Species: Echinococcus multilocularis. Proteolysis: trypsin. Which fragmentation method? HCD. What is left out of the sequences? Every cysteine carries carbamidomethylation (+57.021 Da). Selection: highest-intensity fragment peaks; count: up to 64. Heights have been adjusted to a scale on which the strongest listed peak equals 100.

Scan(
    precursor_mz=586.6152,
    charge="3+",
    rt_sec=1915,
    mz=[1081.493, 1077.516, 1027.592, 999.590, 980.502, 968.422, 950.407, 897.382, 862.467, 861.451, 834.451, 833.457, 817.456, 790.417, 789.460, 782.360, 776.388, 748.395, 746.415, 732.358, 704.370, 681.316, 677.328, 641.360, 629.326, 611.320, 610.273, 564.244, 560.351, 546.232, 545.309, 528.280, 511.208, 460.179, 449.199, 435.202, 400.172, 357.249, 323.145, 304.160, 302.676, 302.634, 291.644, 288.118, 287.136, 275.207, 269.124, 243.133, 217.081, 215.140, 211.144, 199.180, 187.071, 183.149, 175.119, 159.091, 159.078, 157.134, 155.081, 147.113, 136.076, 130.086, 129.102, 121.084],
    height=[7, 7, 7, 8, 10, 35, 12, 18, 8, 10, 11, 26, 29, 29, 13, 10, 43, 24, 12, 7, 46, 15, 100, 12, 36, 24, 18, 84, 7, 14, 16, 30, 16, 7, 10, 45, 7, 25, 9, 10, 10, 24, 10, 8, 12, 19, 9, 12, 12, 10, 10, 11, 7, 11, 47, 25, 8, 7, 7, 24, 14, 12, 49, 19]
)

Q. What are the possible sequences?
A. {"GMGHQVATDALLEMER": "very high, 99%"}

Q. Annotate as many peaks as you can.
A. 159.078 -> internal DA-CO, 175.119 -> y1, 187.071 -> internal DA, 215.140 -> internal LE-CO, 217.081 -> internal TD, 243.133 -> internal LE, 287.136 -> y2-NH3, 288.118 -> internal ATD, 304.160 -> y2, 323.145 -> internal GHQ, 435.202 -> y3, 449.199 -> b9^2+, 511.208 -> b5, 546.232 -> y4-H2O, 564.244 -> y4, 610.273 -> b6, 677.328 -> y5, 681.316 -> b7, 776.388 -> y14-H2O^2+, 782.360 -> b8, 790.417 -> y6, 861.451 -> y7, 897.382 -> b9, 950.407 -> b10-H2O, 968.422 -> b10, 1077.516 -> y9, 1081.493 -> b11

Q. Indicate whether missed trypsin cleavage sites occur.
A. No.